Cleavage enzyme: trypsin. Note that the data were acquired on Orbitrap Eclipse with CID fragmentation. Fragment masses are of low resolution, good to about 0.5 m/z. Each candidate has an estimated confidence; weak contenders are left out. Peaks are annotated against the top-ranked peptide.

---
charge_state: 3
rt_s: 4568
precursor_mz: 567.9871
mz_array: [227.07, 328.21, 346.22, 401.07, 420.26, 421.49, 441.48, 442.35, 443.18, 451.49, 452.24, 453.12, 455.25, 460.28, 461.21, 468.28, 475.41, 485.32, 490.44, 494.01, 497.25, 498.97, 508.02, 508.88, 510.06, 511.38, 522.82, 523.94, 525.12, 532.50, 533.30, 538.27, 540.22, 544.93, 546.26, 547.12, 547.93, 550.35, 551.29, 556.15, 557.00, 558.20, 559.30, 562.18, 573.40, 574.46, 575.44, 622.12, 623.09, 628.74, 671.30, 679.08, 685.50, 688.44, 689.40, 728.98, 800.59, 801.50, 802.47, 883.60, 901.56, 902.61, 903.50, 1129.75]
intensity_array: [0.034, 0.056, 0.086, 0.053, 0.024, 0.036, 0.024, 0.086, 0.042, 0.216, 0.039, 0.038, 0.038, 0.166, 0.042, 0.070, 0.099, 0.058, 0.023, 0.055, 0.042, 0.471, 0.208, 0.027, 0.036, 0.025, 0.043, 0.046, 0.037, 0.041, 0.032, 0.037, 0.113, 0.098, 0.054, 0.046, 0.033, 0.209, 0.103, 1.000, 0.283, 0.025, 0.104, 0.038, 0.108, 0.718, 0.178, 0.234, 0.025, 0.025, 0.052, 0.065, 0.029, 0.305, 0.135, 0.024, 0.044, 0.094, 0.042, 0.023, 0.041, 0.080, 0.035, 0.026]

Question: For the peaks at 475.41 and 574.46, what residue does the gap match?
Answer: They sit 99.05 apart, and that matches valine (V) (residue mass 99.07).

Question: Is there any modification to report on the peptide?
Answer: Yes. Reportable: a TMTpro tag on the N-terminus.

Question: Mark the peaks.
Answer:
346.22,y3+ +GNR
460.28,y4+ +N
559.30,y5+ +V
688.44,y6+ +E
801.50,y7+ +I
902.61,y8+ +T
475.41,b2+ +(tmtpro)-GL
574.46,b3+ +V
800.59,b5+ +PE
901.56,b6+ +T
451.49,b6++
508.02,b7++ +I
622.12,b9++ +EV
679.08,b10++ +N
328.21,y3-H2O+
883.60,b6-H2O+
498.97,b7-H2O++
442.35,b6-H2O++ or y4-H2O+
461.21,y4+ iso1
575.44,b3+ iso1
689.40,y6+ iso1
802.47,y7+ iso1
903.50,y8+ iso1

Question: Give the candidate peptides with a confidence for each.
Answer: (tmtpro)-GLVPETIEVNGNR
P(correct): 99%

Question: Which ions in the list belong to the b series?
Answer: b2, b3, b5, b6, b7, b9 and b10.

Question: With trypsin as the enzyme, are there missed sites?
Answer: No site was missed.